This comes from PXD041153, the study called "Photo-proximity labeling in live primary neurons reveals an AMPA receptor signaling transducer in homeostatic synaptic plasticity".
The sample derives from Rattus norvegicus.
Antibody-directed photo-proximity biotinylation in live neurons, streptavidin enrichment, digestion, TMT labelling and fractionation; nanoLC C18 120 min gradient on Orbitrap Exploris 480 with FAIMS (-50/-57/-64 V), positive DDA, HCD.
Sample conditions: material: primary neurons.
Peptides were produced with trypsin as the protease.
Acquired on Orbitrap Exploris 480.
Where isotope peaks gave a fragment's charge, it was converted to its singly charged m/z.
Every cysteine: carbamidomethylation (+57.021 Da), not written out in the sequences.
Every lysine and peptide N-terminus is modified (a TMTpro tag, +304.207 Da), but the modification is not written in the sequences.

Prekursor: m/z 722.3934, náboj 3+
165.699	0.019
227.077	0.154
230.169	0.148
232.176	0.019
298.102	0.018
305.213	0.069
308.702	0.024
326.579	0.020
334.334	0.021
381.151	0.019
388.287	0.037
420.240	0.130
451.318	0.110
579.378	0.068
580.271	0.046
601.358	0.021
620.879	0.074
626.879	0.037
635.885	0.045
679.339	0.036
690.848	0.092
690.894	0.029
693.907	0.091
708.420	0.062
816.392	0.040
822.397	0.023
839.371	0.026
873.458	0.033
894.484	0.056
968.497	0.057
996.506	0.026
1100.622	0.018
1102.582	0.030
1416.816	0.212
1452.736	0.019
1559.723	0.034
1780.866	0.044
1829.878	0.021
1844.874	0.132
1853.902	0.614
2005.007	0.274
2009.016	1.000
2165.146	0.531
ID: DCVCKGEEGAK [90%]
Elemental formula: C72[13C]21H156N18[15N]6O29S2 | Precursor error: +6.7 ppm | Explained intensity: 26% | Protein's organism: Rattus norvegicus | Measured neutral mass: 2164.158 Da | Order not fixed by the main ion series: G6-E7
Fragment annotation: 2165.15 prec; 420.24 b1; 451.32 y1; 305.21 intact tag; 579.38 y3; 708.42 y4; 894.48 y6; 580.27 b2; 679.34 b3; 873.46 y10++; 839.37 b4; 822.40 b9++